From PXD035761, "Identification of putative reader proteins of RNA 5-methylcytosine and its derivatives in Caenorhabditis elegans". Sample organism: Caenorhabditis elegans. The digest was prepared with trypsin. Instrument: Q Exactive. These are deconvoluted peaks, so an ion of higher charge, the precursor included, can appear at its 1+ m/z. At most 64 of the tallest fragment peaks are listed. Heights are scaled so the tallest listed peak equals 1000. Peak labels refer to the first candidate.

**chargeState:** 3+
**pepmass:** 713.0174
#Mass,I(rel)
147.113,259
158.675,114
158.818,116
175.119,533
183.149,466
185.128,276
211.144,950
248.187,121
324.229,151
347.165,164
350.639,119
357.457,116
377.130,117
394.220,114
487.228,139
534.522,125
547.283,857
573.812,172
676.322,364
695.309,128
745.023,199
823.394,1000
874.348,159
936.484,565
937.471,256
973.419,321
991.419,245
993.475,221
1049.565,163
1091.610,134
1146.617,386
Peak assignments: 175.119 [y1] | 347.165 [y3] | 547.283 [y5] | 676.322 [y6] | 823.394 [y7] | 936.484 [y8] | 1049.565 [y9] | 1146.617 [y10] | 573.812 [y10(2+)] | 487.228 [b4] | 991.419 [b9] | 874.348 [b8-H2O] | 973.419 [b9-H2O] | 183.149 [PL-CO internal] | 211.144 [PL internal] | 324.229 [PLL internal]
Putative peptide: SYVHGC(cam)STVPLLFETVGDR, probability 0.99
Formula: C94H145N25O30S; Calculated monoisotopic mass: 2136.0310 Da; Share of listed intensity explained: 73%; From protein: Medium-chain acyl-CoA ligase ACSF2, mitochondrial (acs-1, Q9UAV8); Protein's organism: Caenorhabditis elegans; Measured neutral mass: 2136.030 Da; Order not shown by the fragments: S1-H4, G5-V9, T15-V16, G17-D18